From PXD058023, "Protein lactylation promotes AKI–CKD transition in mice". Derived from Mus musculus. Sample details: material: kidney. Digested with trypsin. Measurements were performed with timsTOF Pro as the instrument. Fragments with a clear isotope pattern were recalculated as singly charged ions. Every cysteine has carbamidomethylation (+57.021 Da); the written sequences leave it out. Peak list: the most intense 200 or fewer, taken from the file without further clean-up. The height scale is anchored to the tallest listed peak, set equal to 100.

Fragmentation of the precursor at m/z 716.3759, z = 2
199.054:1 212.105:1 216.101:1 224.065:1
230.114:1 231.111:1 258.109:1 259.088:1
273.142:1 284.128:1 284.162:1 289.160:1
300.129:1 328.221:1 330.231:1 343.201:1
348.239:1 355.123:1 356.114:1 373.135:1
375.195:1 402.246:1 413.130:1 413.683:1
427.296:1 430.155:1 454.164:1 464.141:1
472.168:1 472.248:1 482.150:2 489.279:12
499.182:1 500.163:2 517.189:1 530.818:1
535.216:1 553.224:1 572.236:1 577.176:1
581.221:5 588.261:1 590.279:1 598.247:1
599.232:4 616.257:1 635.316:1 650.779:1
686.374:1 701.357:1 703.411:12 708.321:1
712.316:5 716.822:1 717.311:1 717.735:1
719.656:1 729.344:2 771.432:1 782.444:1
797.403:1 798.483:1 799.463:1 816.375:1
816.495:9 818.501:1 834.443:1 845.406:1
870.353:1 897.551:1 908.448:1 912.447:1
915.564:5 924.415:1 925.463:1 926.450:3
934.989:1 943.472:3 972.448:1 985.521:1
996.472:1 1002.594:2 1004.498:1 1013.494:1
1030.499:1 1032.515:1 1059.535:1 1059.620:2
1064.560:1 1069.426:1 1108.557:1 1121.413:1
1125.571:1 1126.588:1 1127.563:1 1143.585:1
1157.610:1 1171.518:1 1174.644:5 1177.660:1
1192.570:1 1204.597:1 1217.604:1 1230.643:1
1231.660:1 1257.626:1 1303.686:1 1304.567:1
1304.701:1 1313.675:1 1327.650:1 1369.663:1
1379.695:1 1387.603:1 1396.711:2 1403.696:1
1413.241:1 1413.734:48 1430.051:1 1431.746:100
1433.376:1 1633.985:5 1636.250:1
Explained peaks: y2 +NR at 289.160, y3 +I at 402.246, y4 +S at 489.279, y5 +K[hydroxyisobutyryl] at 703.411, y6 +L at 816.495, y7 +V at 915.564, y8 +S at 1002.594, y9 +G at 1059.620, y10 +D at 1174.644, y11 +E at 1303.686, b2 +QE at 258.109, b3 +D at 373.135, b4 +G at 430.155, b5 +S at 517.189, b6 +V at 616.257, b7 +L at 729.344, b8 +K[hydroxyisobutyryl] at 943.472, b9 +S at 1030.499, b10 +I at 1143.585, b11 +N at 1257.626, y6-H2O at 798.483, y6-NH3 at 799.463, y7-H2O at 897.551, y10-NH3 at 1157.610, b3-H2O at 355.123, b4-NH3 at 413.130, b5-H2O at 499.182, b5-NH3 at 500.163, b6-H2O at 598.247, b6-NH3 at 599.232, b7-NH3 at 712.316, b8-H2O at 925.463, b8-NH3 at 926.450, b10-H2O at 1125.571, a2 at 230.114, a6 at 588.261, precursor at 1431.746, y11+i at 1304.701
Peptide: QEDGSVLK[hydroxyisobutyryl]SINR (good)
Modified residues: hydroxyisobutyrylation on K8
Elemental formula: C59H102N18O23
Precursor mass error: +0.5 ppm
Intensity explained: 69%
Backbone bonds with an ion: 11 of 11
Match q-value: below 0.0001
Protein: Protein-glutamine gamma-glutamyltransferase 2 (Tgm2, P21981)
Protein's organism: Mus musculus
Stretches of unproven order: none